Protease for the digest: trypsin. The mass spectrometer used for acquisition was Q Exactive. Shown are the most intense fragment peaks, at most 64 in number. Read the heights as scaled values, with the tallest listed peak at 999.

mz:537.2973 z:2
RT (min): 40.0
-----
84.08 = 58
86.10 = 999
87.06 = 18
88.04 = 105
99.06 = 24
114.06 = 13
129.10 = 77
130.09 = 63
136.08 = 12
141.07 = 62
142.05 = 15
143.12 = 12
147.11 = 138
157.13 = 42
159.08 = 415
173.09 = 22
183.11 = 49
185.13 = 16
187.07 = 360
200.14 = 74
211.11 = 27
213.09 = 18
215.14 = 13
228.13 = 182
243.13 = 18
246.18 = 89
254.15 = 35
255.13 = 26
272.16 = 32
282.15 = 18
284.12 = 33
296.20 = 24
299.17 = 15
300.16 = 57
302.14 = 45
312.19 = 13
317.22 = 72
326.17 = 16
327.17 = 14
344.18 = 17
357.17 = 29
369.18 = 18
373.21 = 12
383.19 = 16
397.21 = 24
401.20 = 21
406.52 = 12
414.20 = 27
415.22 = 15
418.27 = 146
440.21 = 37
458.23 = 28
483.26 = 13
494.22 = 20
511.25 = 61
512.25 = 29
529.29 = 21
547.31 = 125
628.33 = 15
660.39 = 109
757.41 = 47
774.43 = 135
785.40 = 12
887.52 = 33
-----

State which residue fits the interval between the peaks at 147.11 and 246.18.
Gap 99.07: valine (V), residue mass 99.07.

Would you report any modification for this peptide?
None.

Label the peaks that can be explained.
{"86.10": "L/I immonium", "159.08": "a2+", "187.07": "b2+", "228.13": "internal LN", "418.27": "y4+", "147.11": "y1+", "774.43": "y7+", "547.31": "y5+", "660.39": "y6+", "88.04": "a1+", "246.18": "y2+", "129.10": "y1-H2O+", "200.14": "internal LN-CO", "317.22": "y3+", "130.09": "y1-NH3+", "84.08": "K-NH3 immonium", "300.16": "b3+", "757.41": "y7-NH3+", "302.14": "internal ETA", "157.13": "internal AL-CO", "284.12": "internal ETA-H2O", "887.52": "y8+", "272.16": "a3+", "357.17": "internal NIE", "458.23": "internal NIET", "414.20": "b4+", "173.09": "internal TA", "401.20": "internal ETAV", "529.29": "y5-H2O+", "87.06": "N immonium", "282.15": "b3-H2O+", "243.13": "internal IE", "344.18": "internal IET", "326.17": "internal IET-H2O", "185.13": "internal AL", "415.22": "internal IETA", "299.17": "internal ALN", "215.14": "internal IE-CO"}

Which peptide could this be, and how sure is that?
DALNIETAVK, probability 0.99

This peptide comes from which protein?
Annexin A2 (Anxa2, P07356), residues 38 to 47.

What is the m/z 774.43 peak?
m/z 774.43 is labelled y7+, which refers to the last 7 residues (NIETAVK), charge 1+.